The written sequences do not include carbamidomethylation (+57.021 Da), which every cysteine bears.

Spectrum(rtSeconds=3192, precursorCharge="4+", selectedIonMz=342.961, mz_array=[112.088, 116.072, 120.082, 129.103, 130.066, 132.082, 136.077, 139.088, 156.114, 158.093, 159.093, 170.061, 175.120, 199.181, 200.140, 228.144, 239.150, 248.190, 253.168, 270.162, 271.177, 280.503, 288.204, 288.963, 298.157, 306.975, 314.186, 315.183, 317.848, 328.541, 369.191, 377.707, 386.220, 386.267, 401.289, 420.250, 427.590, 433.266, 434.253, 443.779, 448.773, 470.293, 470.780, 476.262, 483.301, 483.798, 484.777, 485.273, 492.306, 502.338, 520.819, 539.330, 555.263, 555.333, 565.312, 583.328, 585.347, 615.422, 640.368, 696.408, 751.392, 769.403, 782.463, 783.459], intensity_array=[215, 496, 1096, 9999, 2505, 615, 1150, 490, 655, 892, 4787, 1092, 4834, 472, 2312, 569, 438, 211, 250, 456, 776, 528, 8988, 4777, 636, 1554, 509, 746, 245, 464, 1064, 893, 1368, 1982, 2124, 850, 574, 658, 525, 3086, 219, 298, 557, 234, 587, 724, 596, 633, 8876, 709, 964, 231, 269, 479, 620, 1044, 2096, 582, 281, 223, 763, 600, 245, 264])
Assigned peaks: 175.120 = y(1) +R | 288.204 = y(2) +L | 401.289 = y(3) +L | 502.338 = y(4) +T | 615.422 = y(5) +I | 386.267 = y(6)++ +R | 443.779 = y(7)++ +D | 492.306 = y(8)++ +P | 328.541 = y(8)+++ | 585.347 = y(9)++ +W | 433.266 = y(10)+++ +K | 200.140 = b(2) +AK | 386.220 = b(3) +W | 377.707 = b(6)++ +PDR | 434.253 = b(7)++ +I | 484.777 = b(8)++ +T | 158.093 = y(1)-NH3 | 271.177 = y(2)-NH3 | 483.301 = y(8)-H2O++ | 483.798 = y(8)-NH3++ | 369.191 = b(3)-NH3 | 476.262 = b(8)-NH3++ | 315.183 = internal-KW | 696.408 = internal-PDRITL | 112.088 = R-NH3 immonium | 159.093 = W immonium
Peptide candidates:
1) AKWPDRITLLR	0.99
Mods: none | Molecular formula: C63H105N19O15 | Calculated mass: 1367.8038 Da | Explained intensity: 57% | Cleavages seen: 10 of 10 | Species: Homo sapiens | Observed mass: 1367.815 Da | Order not fixed by the main ion series: none

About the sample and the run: The sample was sourced from Homo sapiens. Sample conditions: extract: whole proteome; method: triplex SILAC (light/medium/heavy), basic reversed-phase fractionation, Q Exactive; silac mix: light DMSO, medium lenalidomide 1 uM, heavy lenalidomide 10 uM; fraction: 20. Digestion enzyme: trypsin. Which fragmentation method? HCD.